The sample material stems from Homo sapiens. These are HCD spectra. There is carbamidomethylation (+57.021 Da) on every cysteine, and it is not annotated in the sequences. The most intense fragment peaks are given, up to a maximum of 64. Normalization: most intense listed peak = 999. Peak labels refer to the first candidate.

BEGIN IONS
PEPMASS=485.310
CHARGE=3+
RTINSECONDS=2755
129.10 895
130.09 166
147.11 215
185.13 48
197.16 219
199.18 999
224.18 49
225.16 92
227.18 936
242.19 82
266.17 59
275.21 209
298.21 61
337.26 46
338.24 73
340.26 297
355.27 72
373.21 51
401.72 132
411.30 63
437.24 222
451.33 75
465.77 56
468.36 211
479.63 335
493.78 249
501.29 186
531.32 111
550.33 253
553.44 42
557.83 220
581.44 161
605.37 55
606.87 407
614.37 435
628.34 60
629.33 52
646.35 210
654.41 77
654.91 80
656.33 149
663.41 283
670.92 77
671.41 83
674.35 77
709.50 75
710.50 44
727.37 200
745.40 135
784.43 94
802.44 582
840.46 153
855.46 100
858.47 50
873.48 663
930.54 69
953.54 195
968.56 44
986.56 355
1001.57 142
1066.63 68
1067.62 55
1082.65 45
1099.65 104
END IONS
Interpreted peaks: y1 +K 147.11; y4 +RLD 531.32; y4++ 266.17; y5 +D 646.35; y6++ +V 373.21; y7 +G 802.44; y7++ 401.72; y8 +A 873.48; y8++ 437.24; y9 +L 986.56; y9++ 493.78; y10 +L 1099.65; y10++ 550.33; y11++ +L 606.87; y12++ +L 663.41; b2 +KL 242.19; b3 +L 355.27; b4 +L 468.36; b5 +L 581.44; b12++ 654.41; y1-H2O 129.10; y1-NH3 130.09; y5-H2O 628.34; y5-NH3 629.33; y7-H2O 784.43; y8-H2O 855.46; y9-H2O 968.56; b2-H2O 224.18; b2-NH3 225.16; b3-H2O 337.26; b3-NH3 338.24; b4-NH3 451.33; a5 553.44; precursor-NH3+++ 479.63; internal LA 185.13; internal LL-CO 199.18; internal LL 227.18; internal LLA 298.21; internal LLL 340.26; internal LLLA 411.30; b12++ 13C 654.91
Peptide call: KLLLLAGVDRLDK, very strong
Formula: C66H120N18O18; Monoisotopic mass: 1452.9028 Da; Backbone bonds with an ion: 10 of 12; Protein match: Protein phosphatase methylesterase 1 (PPME1, Q9Y570); Organism: Homo sapiens